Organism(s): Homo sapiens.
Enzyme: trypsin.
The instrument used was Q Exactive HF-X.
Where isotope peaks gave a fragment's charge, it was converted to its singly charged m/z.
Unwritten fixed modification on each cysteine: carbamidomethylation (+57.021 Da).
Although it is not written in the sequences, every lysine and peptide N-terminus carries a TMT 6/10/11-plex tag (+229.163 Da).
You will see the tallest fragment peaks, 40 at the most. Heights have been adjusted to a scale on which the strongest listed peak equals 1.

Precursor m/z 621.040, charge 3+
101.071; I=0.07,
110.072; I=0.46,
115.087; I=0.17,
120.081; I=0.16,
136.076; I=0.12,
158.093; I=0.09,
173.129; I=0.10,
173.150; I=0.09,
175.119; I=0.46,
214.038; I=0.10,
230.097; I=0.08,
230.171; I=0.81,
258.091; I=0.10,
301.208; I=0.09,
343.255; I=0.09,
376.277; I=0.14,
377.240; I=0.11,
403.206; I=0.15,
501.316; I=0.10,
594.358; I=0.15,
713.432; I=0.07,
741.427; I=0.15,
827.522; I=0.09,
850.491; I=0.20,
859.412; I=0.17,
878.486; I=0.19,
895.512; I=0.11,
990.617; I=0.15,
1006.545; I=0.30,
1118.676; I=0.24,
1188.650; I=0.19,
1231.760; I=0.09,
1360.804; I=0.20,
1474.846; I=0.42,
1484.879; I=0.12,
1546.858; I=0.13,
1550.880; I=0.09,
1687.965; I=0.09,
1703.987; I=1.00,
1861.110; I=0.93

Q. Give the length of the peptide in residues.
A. 11 residues long.

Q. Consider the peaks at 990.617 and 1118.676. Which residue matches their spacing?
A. Measured gap 128.059 versus residue mass 128.059: a match to glutamine (Q).

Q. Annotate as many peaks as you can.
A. 101.071 (imm. Q) | 120.081 (imm. F) | 158.093 (y1-NH3) | 175.119 (y1) | 230.171 (intact tag) | 377.240 (b1) | 501.316 (y4) | 990.617 (b4) | 1118.676 (b5) | 1231.760 (b6) | 1360.804 (b7) | 1474.846 (b8) | 1484.879 (y10) | 1861.110 (parent)

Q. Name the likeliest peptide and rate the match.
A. FQQKQIENVLR [99%]